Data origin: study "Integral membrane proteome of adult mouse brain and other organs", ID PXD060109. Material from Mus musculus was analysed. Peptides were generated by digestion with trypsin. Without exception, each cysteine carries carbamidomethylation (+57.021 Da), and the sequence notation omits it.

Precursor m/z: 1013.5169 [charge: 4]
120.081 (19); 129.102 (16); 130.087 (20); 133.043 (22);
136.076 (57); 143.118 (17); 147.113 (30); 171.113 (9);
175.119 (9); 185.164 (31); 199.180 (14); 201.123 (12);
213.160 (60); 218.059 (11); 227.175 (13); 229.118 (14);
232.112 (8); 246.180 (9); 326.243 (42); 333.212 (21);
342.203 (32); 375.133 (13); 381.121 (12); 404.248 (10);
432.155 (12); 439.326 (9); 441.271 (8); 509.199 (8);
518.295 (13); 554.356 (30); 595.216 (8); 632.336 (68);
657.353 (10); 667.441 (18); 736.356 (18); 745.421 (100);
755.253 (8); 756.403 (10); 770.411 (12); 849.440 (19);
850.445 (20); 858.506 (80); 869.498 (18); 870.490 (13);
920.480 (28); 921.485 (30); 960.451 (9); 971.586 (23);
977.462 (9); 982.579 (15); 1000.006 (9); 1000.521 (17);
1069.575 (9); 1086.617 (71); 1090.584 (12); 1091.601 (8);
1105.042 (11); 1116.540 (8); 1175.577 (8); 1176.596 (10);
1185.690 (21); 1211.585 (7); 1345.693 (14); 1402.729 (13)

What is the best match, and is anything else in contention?
- LVLLDLSDISCVQDVAKEVLDCYGCVDILINNASVK 99%

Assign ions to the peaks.
147.113 y1; 246.180 y2; 333.212 y3; 404.248 y4; 518.295 y5; 632.336 y6; 745.421 y7; 858.506 y8; 971.586 y9; 1086.617 y10; 1185.690 y11; 1345.693 y12; 1402.729 y13; 977.462 y17^2; 213.160 b2; 326.243 b3; 439.326 b4; 554.356 b5; 667.441 b6; 869.498 b8; 982.579 b9; 1000.006 b18^2; 129.102 y1-H2O; 130.087 y1-NH3; 1069.575 y10-NH3; 185.164 a2; 199.180 int LL-CO; 201.123 int LS; 218.059 int GC; 227.175 int LL; 229.118 int LD; 342.203 int LLD; 375.133 int CVD; 381.121 int CYG; 432.155 int GCVD; 441.271 int VLLD; 133.043 Imm-C(cam); 136.076 Imm-Y
Another precursor seems to contribute: GILGYTEDQVVSCDFNSNSHSSTFDAGAGIALNDNFVK [z=4] - 171.113 b2; 736.356 y6; 849.440 y7; 920.480 y8; 1090.584 y10